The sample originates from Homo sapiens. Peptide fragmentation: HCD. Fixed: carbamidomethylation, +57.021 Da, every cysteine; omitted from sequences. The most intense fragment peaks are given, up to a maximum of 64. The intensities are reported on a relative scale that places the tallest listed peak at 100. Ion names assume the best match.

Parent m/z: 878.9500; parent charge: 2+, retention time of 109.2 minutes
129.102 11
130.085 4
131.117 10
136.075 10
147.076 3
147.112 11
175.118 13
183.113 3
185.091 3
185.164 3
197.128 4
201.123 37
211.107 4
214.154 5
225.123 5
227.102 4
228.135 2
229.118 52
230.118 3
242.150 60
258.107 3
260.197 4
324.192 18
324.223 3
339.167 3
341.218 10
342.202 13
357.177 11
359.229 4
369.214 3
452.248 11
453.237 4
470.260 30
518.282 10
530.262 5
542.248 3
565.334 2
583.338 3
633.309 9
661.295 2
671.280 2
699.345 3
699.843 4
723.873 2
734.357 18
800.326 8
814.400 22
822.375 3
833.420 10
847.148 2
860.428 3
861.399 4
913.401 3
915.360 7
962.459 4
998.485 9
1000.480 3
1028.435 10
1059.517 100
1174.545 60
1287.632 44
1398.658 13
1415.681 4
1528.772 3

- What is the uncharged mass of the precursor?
  Mass (neutral) 1755.885 Da, computed as (m/z − 1.00728) × 2.

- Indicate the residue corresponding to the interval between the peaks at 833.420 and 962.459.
  The spacing of 129.039 matches glutamate (E), whose residue mass is 129.043.

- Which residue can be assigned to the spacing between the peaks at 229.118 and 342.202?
  Taking the difference yields 113.084, in agreement with leucine or isoleucine (L/I), residue mass 113.084.

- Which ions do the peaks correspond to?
  147.112  y1
260.197  y2
518.282  y4
633.309  y5
734.357  y6
833.420  y7
962.459  y8
1059.517  y9
530.262  y9^2
1174.545  y10
1287.632  y11
1415.681  y12
1528.772  y13
229.118  b2
342.202  b3
470.260  b4
583.338  b5
129.102  y1-H2O
130.085  y1-NH3
1398.658  y12-NH3
699.345  y12-H2O^2
699.843  y12-NH3^2
211.107  b2-H2O
324.192  b3-H2O
452.248  b4-H2O
453.237  b4-NH3
565.334  b5-H2O
201.123  a2
214.154  internal LQ-CO
227.102  internal PE
242.150  internal LQ
341.218  internal VLQ
357.177  internal QID
542.248  internal PEVTD

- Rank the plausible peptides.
  EVLQIDPEVTDEEIK
Conf.: very strong, 99%

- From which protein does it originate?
  DnaJ homolog subfamily C member 8 (DNAJC8, O75937), residues 60 to 74.

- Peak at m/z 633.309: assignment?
  Identity of m/z 633.309: y5 - the last 5 residues (DEEIK), charge 1+.

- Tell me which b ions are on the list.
  b2, b3, b4 and b5.

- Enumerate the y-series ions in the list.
  y1, y2, y4, y5, y6, y7, y8, y9, y10, y11, y12 and y13.